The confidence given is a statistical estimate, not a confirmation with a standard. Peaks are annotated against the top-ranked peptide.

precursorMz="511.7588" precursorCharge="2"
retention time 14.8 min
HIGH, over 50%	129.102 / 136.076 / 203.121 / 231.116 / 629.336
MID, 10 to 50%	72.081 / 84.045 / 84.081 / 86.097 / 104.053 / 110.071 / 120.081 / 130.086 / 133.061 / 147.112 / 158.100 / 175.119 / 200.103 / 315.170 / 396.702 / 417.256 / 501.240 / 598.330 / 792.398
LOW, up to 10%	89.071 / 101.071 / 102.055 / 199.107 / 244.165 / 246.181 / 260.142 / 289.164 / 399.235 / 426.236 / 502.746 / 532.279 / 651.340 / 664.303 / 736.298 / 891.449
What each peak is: 147.11 y_1 +K, 417.26 y_3 +NR, 532.28 y_4 +D, 629.34 y_5 +P, 315.17 y_5++, 792.40 y_6 +Y, 396.70 y_6++, 231.12 b_2 +MV, 129.10 y_1-H2O, 130.09 y_1-NH3, 203.12 a_2, 502.75 p-H2O++, 72.08 V immonium, 84.08 K-NH3 immonium, 104.05 M immonium, 136.08 Y immonium
Assignment: MVYPDNRK (0.99)
Elemental formula: C44H71N13O13S; Error: +1.5 ppm; Matched intensity: 74%; Bonds covered: 5 of 7; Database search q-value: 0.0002; Residues the ladder does not order: M1-V2, N6-R7

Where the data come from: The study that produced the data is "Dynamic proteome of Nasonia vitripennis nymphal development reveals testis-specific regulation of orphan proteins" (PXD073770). The sample under study is from Nasonia vitripennis. Digestion: trypsin. Measured on Q Exactive HF.